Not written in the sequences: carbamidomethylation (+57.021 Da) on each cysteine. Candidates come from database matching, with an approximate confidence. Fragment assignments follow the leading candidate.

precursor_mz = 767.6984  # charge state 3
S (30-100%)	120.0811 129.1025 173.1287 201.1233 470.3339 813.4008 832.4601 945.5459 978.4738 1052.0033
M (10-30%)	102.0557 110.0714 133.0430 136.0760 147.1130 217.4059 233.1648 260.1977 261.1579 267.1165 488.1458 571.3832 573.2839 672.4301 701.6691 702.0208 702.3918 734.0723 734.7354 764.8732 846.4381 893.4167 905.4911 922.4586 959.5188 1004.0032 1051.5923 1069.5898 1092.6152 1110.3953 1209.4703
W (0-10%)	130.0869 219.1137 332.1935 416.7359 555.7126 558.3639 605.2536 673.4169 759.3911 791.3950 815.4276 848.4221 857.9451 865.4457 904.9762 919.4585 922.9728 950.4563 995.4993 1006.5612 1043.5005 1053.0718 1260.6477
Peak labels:
y(1): 147.1130
y(2): 260.1977
y(4): 470.3339
y(5): 571.3832
y(6): 672.4301
y(7): 832.4601
y(7)²⁺: 416.7359
y(8): 945.5459
y(9): 1092.6152
b(9)²⁺: 555.7126
b(10): 1209.4703
y(1)-H2O: 129.1025
y(1)-NH3: 130.0869
y(7)-NH3: 815.4276
y(12)-H2O²⁺: 702.3918
y(17)-H2O²⁺: 1004.0032
b(4)-H2O: 488.1458
a(1): 102.0557
imm(F): 120.0811
imm(C(cam)): 133.0430
Best hit: EM[Oxidation]NDMKDTEVFICTTPLLK
ID confidence: 0.85
Also possible: EMNDM[Oxidation]KDTEVFICTTPLLK 0.10
Localization is not certain.
Elemental formula: C98H161N23O34S3
Calculated mass: 2300.0738 Da
Precursor mass error: -0.2 ppm
Intensity explained: 39%
Backbone bonds with an ion: 9 of 18
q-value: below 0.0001
Protein: 5'(3')-deoxyribonucleotidase, cytosolic type (Nt5c, Q9JM14)
Location: 88-106
Measured neutral mass: 2300.073 Da
Residues the ladder does not order: E1-E9, P16-L17

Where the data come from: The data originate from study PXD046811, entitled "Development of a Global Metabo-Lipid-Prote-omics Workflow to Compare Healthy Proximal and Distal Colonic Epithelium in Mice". Organism(s): Mus musculus. The sample: genotype: wild type; health: healthy. The peptides come from proteins digested with trypsin. How were the spectra acquired? On Q Exactive HF-X, using HCD.